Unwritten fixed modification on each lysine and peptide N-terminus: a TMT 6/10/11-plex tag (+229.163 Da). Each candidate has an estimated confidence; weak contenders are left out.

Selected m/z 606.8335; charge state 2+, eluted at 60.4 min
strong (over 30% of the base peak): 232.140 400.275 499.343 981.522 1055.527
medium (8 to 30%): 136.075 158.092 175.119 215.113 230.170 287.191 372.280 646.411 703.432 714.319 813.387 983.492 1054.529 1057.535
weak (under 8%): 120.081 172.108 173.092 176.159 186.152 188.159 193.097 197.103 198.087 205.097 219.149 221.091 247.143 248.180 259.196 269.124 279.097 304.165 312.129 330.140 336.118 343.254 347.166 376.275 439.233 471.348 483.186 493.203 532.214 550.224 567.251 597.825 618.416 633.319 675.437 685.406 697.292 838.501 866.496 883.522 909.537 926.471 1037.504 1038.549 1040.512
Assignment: GIVFGYDGR
Confidence: firm, 99%
PTMs: only the fixed ones
Formula: C53[13C]4H86N13[15N]O15
Calculated monoisotopic mass: 1211.6502 Da
Error: +1.9 ppm
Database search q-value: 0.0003
Measured neutral mass: 1211.652 Da
Peak annotations: y1 at 175.119 | y2 at 232.140 | y3 at 347.166 | y5 at 567.251 | y6 at 714.319 | y7 at 813.387 | y8 at 926.471 | b1 at 287.191 | b2 at 400.275 | b3 at 499.343 | b4 at 646.411 | b5 at 703.432 | b6 at 866.496 | b7 at 981.522 | b8 at 1038.549 | y1-NH3 at 158.092 | y2-NH3 at 215.113 | y3-NH3 at 330.140 | y4-NH3 at 493.203 | y5-NH3 at 550.224 | y6-NH3 at 697.292 | a1 at 259.196 | a2 at 372.280 | a3 at 471.348 | a4 at 618.416 | a5 at 675.437 | a6 at 838.501 | parent-H2O^2 at 597.825 | internal GY-CO at 193.097 | internal FG at 205.097 | internal VF-CO at 219.149 | internal GY at 221.091 | internal VF at 247.143 | internal YD at 279.097 | internal VFG at 304.165 | internal GYD at 336.118 | internal FGYD at 483.186 | immonium F at 120.081 | immonium Y at 136.075 | tag ion at 230.170

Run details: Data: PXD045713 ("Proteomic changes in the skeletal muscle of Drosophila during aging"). Sample species: Drosophila melanogaster. Conditions of this sample: run type: fraction series; strain: w1118; material: thorax (skeletal muscle), male; mixed conditions: age 1 week and 8 weeks; fraction: 4. Digestion: trypsin. Which instrument and fragmentation? Orbitrap Fusion and HCD.